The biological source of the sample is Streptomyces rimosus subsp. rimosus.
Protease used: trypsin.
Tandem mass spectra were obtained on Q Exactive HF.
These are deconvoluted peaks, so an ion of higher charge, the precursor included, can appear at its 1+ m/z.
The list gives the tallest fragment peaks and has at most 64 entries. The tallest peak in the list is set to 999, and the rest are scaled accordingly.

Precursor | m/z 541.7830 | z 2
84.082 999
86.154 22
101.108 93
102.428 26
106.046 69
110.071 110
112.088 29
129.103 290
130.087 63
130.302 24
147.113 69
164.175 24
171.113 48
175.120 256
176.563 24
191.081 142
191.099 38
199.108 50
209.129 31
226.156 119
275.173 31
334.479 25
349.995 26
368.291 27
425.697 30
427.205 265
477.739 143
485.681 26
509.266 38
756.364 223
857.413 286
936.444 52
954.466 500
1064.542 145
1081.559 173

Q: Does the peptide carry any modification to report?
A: Negative.

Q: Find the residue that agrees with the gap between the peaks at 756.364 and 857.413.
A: A gap of 101.049 fits threonine (T), residue mass 101.048.

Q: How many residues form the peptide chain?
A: 9 residues long.

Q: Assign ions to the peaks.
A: 175.120: y1 +R; 427.205: y3 +HD; 756.364: y6 +TLD; 857.413: y7 +T; 954.466: y8 +P; 477.739: y8++; 226.156: b2 +KP; 209.129: b2-NH3; 101.108: a1; 171.113: internal PT-CO; 199.108: internal PT; 84.082: imm K-NH3; 110.071: imm H; 112.088: imm R-NH3

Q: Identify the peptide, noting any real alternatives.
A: KPTTLDHDR
Est. probability: 0.99
Other possibilities: none close

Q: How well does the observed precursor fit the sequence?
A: m/z (calc) = 541.7831; error = -0.2 ppm.